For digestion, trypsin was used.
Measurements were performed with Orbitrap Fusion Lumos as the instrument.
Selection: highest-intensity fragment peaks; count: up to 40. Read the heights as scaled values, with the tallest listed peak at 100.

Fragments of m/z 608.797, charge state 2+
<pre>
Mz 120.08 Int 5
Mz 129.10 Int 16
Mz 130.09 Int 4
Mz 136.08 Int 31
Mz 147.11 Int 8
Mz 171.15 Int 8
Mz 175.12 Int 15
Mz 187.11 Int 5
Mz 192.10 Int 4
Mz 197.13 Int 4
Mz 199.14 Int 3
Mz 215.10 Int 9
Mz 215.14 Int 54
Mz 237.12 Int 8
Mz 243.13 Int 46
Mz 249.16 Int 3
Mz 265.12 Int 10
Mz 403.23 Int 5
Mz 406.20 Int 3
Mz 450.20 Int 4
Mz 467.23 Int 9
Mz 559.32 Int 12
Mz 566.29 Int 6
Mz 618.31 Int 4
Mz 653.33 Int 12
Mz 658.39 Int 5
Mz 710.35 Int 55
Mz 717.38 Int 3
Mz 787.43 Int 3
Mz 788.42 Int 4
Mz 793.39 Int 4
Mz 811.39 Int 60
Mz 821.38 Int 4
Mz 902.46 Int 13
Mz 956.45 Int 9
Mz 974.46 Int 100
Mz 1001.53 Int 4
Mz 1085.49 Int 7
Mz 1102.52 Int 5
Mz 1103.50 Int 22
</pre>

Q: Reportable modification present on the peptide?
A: None to report.

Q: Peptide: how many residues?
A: The peptide is 10 residues long.

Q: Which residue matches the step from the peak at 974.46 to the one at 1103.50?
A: The step is 129.04; glutamate (E) has residue mass 129.04 and matches it.

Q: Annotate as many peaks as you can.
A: 136.08 -> Y immonium, 175.12 -> y1, 187.11 -> int(SV), 215.14 -> a2, 237.12 -> int(YT-CO), 243.13 -> b2, 265.12 -> int(YT), 406.20 -> b3, 450.20 -> y3-NH3, 467.23 -> y3, 566.29 -> y4, 653.33 -> y5, 710.35 -> y6, 793.39 -> y7-H2O, 811.39 -> y7, 956.45 -> y8-H2O, 974.46 -> y8, 1085.49 -> y9-H2O, 1103.50 -> y9

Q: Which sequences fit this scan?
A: LEYTGSVYER
Confidence: 0.99
Other candidates: none close

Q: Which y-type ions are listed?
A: y1, y3, y4, y5, y6, y7, y8 and y9.

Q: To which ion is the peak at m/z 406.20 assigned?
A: The peak at m/z 406.20 is the ion b3, which here means the first 3 residues (LEY), charge 1+.

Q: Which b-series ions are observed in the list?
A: b2 and b3.

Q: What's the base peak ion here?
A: The identity of the m/z 974.46 peak is y8: the last 8 residues (YTGSVYER), charge 1+.